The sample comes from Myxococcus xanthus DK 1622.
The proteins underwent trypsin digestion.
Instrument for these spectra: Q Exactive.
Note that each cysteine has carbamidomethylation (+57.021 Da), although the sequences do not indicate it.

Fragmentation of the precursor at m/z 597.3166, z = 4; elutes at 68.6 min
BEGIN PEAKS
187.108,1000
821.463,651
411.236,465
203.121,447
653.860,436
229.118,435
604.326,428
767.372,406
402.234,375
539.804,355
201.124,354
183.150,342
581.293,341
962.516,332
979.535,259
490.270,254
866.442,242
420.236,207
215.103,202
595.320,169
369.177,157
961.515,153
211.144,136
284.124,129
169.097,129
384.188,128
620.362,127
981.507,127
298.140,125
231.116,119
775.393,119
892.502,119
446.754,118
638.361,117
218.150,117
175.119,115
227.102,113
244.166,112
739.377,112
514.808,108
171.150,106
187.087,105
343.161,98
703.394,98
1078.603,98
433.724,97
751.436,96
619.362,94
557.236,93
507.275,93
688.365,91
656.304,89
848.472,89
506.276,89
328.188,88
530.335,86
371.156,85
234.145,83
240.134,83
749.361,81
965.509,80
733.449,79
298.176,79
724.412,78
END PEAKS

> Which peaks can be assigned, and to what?
mz,ion
234.145,y2 +SK
402.234,y4 +PA
530.335,y5 +K
724.412,y7 +GH
821.463,y8 +P
411.236,y8²⁺
892.502,y9 +A
446.754,y9²⁺
979.535,y10 +S
490.270,y10²⁺
1078.603,y11 +V
539.804,y11²⁺
604.326,y12²⁺ +E
653.860,y13²⁺ +V
703.394,y14²⁺ +V
981.507,y19²⁺
215.103,b2 +DV
961.515,y10-H2O
595.320,y12-H2O²⁺
187.108,a2
169.097,AP internal
183.150,PI-CO internal
201.124,IS internal
211.144,PI internal
227.102,PE internal
229.118,VE internal
284.124,GPE internal
298.176,PIS internal
328.188,VVE internal
371.156,SGPE internal
420.236,PGHK internal
581.293,PISGPE internal

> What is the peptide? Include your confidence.
DVPISGPEWVVEVSAPGHKPASK
Confidence: almost certain, 99%
Competing matches: none

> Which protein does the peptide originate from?
Serine/threonine protein kinase (MXAN_5696, Q1D0I9), residues 721 to 743.

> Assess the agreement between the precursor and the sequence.
Theory gives m/z 597.3155; the error is then +1.9 ppm.

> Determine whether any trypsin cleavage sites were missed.
Missed cleavages: none.